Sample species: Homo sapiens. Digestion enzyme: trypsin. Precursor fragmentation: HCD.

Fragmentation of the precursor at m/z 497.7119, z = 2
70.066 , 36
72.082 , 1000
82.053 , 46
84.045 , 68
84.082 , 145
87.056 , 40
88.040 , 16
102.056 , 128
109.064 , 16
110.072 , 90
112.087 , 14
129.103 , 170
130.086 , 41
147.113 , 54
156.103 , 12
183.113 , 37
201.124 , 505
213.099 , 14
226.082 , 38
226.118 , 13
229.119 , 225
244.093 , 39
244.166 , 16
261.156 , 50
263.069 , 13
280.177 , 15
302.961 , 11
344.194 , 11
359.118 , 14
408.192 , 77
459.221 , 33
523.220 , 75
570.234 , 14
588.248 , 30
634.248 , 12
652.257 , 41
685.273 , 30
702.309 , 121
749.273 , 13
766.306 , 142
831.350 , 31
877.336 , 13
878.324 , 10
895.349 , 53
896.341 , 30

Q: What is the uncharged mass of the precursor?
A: 993.409 Da, where the mass equals 2 times (m/z − 1.00728).

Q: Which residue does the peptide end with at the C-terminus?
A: K (lysine).

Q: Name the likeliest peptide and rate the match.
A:
1. VENEDM(ox)NK 0.99

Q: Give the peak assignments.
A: y1 at 147.11 | y2 at 261.16 | y3 at 408.19 | y4 at 523.22 | y5 at 652.26 | y6 at 766.31 | y7 at 895.35 | b2 at 229.12 | y1-H2O at 129.10 | y1-NH3 at 130.09 | y3-CH4SO at 344.19 | y4-CH4SO at 459.22 | y5-H2O at 634.25 | y6-CH4SO at 702.31 | y6-NH3 at 749.27 | y7-CH4SO at 831.35 | y7-H2O at 877.34 | y7-NH3 at 878.32 | a2 at 201.12 | internal EN-H2O at 226.08 | internal EN at 244.09 | internal DM(ox) at 263.07 | internal NED at 359.12 | imm(V) at 72.08 | imm(E-H2O) at 84.05 | imm(K-NH3) at 84.08 | imm(N) at 87.06 | imm(D) at 88.04 | imm(E) at 102.06

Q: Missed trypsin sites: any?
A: Missed cleavages: none.

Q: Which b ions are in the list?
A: b2.